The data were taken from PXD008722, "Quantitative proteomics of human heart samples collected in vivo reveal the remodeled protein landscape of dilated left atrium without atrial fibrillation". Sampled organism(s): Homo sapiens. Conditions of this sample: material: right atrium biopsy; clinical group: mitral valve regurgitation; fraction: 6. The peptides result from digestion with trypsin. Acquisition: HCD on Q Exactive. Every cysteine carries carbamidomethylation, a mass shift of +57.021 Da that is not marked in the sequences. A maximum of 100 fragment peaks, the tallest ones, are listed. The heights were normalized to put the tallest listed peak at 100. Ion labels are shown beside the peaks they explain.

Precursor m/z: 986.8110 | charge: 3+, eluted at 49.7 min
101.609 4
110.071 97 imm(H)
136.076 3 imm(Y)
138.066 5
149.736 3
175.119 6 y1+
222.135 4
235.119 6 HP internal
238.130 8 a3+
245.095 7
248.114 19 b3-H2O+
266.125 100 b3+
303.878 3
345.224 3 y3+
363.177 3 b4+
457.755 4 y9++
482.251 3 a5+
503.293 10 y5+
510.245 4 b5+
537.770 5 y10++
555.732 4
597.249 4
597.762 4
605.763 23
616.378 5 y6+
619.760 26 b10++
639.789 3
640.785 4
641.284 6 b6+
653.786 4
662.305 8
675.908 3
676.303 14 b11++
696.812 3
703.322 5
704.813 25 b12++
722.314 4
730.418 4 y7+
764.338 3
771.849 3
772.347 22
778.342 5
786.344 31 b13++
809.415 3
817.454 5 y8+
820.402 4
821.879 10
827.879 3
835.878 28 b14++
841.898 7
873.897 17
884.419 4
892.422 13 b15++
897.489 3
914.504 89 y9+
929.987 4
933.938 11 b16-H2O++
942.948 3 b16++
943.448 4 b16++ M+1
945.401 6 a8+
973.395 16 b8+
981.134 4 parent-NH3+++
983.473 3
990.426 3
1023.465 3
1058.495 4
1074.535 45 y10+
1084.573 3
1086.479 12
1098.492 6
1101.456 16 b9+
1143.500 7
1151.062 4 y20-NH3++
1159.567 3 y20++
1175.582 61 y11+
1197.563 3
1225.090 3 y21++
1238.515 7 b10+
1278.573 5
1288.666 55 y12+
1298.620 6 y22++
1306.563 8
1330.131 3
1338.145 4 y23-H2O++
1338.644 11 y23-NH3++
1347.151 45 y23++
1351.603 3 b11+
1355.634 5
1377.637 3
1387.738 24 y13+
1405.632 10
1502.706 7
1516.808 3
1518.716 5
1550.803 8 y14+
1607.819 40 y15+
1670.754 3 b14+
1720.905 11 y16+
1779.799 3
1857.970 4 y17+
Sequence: AGHPFMW(+31.99)NQHLGYVLTCPSNLGTGLR, high, 90%
Molecular formula: C131H196N38O37S2; Calculated mass: 2957.4065 Da; Precursor mass error: +1.6 ppm; Matched intensity: 77%; Bond coverage: 20 of 25; Protein: Creatine kinase M-type (CKM, P06732)